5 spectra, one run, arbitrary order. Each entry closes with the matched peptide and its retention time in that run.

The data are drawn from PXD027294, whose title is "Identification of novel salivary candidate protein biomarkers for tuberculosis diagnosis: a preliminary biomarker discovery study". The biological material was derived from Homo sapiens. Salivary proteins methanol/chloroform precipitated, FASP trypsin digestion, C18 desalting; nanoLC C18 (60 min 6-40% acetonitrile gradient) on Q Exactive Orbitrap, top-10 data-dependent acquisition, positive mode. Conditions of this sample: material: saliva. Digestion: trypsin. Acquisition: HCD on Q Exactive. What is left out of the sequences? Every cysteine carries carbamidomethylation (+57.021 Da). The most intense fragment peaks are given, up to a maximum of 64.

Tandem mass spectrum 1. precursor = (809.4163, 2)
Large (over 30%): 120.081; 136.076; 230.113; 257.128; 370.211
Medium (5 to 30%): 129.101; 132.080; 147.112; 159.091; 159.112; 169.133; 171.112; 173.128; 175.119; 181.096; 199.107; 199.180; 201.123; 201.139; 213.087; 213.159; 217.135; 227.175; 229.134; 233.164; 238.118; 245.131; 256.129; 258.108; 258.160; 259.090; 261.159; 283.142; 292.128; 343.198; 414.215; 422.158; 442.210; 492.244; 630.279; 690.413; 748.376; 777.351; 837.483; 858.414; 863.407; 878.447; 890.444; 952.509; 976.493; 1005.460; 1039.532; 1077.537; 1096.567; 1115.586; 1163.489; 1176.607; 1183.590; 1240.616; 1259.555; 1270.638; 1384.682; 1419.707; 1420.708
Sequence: PTGWVTIDENTGSIK (confidence 0.90)
Fragment annotation: 1077.537 (y10); 159.091 (Imm-W); 1176.607 (y11); 414.215 (a4); 256.129 (b3); 863.407 (y8); 442.210 (b4); 171.112 (a2); 976.493 (y9); 181.096 (b2-H2O); 199.107 (b2); 238.118 (b3-H2O); 129.101 (y1-H2O); 147.112 (y1); 1420.708 (y13 13C); 748.376 (y7); 1419.707 (y13)
Elution time: 53.7 minutes

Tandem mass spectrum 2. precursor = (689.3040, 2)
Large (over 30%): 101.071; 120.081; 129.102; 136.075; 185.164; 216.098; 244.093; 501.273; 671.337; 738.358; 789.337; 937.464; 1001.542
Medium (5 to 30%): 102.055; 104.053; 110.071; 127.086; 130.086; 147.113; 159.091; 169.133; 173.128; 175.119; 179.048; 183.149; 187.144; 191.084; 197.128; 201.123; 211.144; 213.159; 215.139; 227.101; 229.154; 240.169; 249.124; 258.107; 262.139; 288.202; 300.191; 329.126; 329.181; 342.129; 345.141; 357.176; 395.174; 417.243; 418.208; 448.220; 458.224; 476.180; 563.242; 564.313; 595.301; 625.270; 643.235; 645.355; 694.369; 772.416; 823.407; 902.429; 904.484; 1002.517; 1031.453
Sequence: MSQELPEDWDK (confidence 0.99)
Fragment annotation: 789.337 (y6); 101.071 (Imm-Q); 129.102 (y1-H2O); 342.129 (int. PED); 643.235 (int. PEDWD); 147.113 (y1); 104.053 (Imm-M); 159.091 (Imm-W); 563.242 (y4); 902.429 (y7); 448.220 (y3); 345.141 (int. SQE); 130.086 (y1-NH3); 476.180 (b4); 1031.453 (y8); 191.084 (a2); 329.126 (b3-H2O); 262.139 (y2); 102.055 (Imm-E); 458.224 (int. SQEL); 395.174 (y6++)
Elution time: 43.3 minutes

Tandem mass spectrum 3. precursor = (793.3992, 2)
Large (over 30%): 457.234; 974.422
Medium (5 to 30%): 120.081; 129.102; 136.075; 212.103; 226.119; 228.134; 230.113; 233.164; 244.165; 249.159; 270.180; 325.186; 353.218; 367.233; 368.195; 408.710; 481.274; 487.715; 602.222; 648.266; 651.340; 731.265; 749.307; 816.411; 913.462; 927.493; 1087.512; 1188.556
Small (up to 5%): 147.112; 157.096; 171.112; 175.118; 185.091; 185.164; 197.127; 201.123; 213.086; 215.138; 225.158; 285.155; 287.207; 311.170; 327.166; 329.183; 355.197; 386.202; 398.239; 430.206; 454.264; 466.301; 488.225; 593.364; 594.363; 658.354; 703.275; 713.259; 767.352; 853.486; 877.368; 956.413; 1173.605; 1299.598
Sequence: LGVQTLPQTCDEPK (confidence 0.99)
Fragment annotation: 974.422 (y8); 1188.556 (y10); 731.265 (int. PQTCDE); 1087.512 (y9); 749.307 (y6); 602.222 (int. PQTCD); 244.165 (y2); 481.274 (b5-H2O); 129.102 (y1-H2O); 270.180 (b3); 487.715 (y8++); 648.266 (y5); 956.413 (y8-H2O); 1299.598 (y11-NH3); 285.155 (int. GVQ); 355.197 (y3-H2O); 594.363 (b6-H2O); 171.112 (b2); 311.170 (int. VQT-H2O); 329.183 (int. VQT); 398.239 (b4); 877.368 (y7); 147.112 (y1); 327.166 (int. PQT); 386.202 (int. GVQT)
Elution time: 38.7 minutes

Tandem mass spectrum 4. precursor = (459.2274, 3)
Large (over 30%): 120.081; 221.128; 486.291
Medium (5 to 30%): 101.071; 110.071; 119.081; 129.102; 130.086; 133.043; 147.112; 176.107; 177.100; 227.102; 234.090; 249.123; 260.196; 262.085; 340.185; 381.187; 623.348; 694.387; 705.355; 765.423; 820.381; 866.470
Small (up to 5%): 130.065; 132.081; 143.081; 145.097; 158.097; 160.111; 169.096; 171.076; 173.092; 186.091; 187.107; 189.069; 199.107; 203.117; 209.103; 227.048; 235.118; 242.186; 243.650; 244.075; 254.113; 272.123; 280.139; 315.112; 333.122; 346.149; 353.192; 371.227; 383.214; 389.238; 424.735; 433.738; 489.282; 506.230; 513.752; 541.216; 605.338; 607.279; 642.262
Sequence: TFTCTAAHPELK (confidence 0.99)
Fragment annotation: 221.128 (a2); 486.291 (y4); 120.081 (Imm-F); 260.196 (y2); 110.071 (Imm-H); 866.470 (y8); 227.102 (int. PE); 147.112 (y1); 129.102 (y1-H2O); 262.085 (int. TC); 765.423 (y7); 130.086 (y1-NH3); 249.123 (b2); 340.185 (int. PEL); 234.090 (int. TC-CO); 623.348 (y5); 694.387 (y6); 381.187 (int. TAAH); 133.043 (Imm-C(cam)); 145.097 (int. TA-CO); 605.338 (y5-H2O); 199.107 (int. PE-CO); 371.227 (y3-H2O); 513.752 (y9++); 235.118 (int. HP); 424.735 (y8-H2O++); 280.139 (int. AAH); 243.650 (y4++); 209.103 (int. AH); 433.738 (y8++); 244.075 (int. TC-H2O); 173.092 (int. TA); 242.186 (y2-H2O); 389.238 (y3); 315.112 (int. CTA-H2O); 383.214 (y7++); 143.081 (int. AA); 333.122 (int. CTA)
Elution time: 26.6 minutes

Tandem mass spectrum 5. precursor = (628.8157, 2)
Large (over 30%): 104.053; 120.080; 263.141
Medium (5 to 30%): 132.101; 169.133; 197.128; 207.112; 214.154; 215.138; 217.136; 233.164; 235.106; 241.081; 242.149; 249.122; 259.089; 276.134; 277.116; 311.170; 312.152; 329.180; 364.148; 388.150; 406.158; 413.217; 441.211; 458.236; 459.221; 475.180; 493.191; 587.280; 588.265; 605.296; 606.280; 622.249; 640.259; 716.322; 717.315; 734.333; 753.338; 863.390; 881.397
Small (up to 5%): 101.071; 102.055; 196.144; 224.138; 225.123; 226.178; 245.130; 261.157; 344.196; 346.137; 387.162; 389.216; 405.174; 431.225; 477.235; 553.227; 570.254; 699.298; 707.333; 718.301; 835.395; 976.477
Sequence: QLSFEEFIML (confidence 0.99)
Fragment annotation: 104.053 (Imm-M); 120.080 (Imm-F); 263.141 (y2); 406.158 (int. FEE); 277.116 (int. FE); 132.101 (y1); 734.333 (b6); 716.322 (b6-H2O); 863.390 (b7-H2O); 259.089 (int. EE); 242.149 (b2); 588.265 (b5-NH3); 493.191 (int. SFEE); 214.154 (a2); 364.148 (int. SFE); 235.106 (int. SF); 881.397 (b7); 207.112 (int. SF-CO); 459.221 (b4-NH3); 587.280 (b5-H2O); 329.180 (b3); 311.170 (b3-H2O); 605.296 (b5); 388.150 (int. FEE-H2O); 233.164 (int. FI-CO); 458.236 (b4-H2O); 249.122 (int. FE-CO); 312.152 (b3-NH3); 241.081 (int. EE-H2O); 224.138 (b2-H2O); 101.071 (a1); 346.137 (int. SFE-H2O); 245.130 (y2-H2O); 225.123 (b2-NH3); 102.055 (Imm-E); 477.235 (int. LSFE); 553.227 (int. FEEF); 976.477 (b8-H2O); 261.157 (int. FI)
Elution time: 84.5 minutes